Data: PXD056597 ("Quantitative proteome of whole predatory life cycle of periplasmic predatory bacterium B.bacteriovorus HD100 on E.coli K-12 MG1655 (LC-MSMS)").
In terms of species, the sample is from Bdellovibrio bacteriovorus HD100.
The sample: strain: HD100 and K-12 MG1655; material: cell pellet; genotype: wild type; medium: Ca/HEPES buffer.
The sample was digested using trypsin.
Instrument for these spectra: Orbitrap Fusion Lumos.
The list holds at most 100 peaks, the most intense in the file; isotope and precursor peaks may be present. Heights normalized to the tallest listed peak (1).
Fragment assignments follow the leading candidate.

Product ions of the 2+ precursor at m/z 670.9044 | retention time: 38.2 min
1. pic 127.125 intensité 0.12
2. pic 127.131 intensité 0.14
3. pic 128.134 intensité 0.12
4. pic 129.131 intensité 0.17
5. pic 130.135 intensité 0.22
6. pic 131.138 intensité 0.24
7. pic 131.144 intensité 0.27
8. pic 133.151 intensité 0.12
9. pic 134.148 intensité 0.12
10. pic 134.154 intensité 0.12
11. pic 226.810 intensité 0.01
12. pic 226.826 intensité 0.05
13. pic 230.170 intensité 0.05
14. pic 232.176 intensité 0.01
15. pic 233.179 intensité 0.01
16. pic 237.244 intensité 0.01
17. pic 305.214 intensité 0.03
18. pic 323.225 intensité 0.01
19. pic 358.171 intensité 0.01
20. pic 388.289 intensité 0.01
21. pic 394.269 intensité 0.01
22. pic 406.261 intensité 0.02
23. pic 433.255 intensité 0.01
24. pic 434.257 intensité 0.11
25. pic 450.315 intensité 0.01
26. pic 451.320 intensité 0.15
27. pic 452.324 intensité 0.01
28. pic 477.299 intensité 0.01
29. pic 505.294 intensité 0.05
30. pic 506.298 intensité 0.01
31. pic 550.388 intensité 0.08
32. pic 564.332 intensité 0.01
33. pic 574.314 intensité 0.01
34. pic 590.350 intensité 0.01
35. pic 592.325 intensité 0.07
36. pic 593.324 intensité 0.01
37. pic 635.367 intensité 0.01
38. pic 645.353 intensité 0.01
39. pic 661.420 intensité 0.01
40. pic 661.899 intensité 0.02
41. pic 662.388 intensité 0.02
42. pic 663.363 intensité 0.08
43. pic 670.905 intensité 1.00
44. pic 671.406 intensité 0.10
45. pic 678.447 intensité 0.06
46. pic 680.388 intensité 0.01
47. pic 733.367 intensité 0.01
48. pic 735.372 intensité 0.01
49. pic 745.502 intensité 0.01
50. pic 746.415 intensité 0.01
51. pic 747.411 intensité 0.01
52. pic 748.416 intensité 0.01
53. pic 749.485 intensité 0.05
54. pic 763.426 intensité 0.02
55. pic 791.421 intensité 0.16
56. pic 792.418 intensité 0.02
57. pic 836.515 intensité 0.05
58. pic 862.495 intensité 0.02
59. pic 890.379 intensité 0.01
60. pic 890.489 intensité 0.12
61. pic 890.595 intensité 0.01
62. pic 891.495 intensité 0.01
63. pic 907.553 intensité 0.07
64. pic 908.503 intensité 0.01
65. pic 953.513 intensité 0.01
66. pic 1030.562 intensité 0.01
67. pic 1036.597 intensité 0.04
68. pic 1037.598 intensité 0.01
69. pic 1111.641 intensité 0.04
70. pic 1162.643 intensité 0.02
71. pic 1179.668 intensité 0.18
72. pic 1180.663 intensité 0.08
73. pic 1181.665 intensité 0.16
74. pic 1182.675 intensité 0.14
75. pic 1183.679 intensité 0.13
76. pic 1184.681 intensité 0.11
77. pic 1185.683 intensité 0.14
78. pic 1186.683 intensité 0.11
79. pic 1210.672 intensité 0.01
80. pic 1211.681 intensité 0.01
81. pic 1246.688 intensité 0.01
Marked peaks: 451.320: y1+, 550.388: y2+, 678.447: y3+, 749.485: y4+, 836.515: y5+, 907.553: y6+, 434.257: b1+, 505.294: b2+, 592.325: b3+, 663.363: b4+, 791.421: b5+, 890.489: b6+, 661.420: y3-NH3+, 574.314: b3-H2O+, 645.353: b4-H2O+, 406.261: a1+, 477.299: a2+, 564.332: a3+, 635.367: a4+, 763.426: a5+, 862.495: a6+, 661.899: parent-H2O++, 662.388: parent-NH3++, 670.905: parent++, 358.171: int(ASAQ), 305.214: intact tag, 127.125: tag reporter, 127.131: tag reporter, 128.134: tag reporter, 129.131: tag reporter, 130.135: tag reporter, 131.138: tag reporter, 131.144: tag reporter, 133.151: tag reporter, 134.148: tag reporter, 134.154: tag reporter, 452.324: y1+ isotope, 506.298: b2+ isotope, 593.324: b3+ isotope, 671.406: parent++ isotope, 792.418: b5+ isotope, 891.495: b6+ isotope
Candidate peptides:
  (tmtpro)-EASAQVK(tmtpro) - 0.99
Mods: a TMTpro tag on the N-terminus and a TMTpro tag on K7; Calculated monoisotopic mass: 1339.7957 Da; Precursor mass error: -1.1 ppm; Matched intensity: 74%; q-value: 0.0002; Protein's organism: Bdellovibrio bacteriovorus; Observed mass: 1339.794 Da; Order taken from the database: none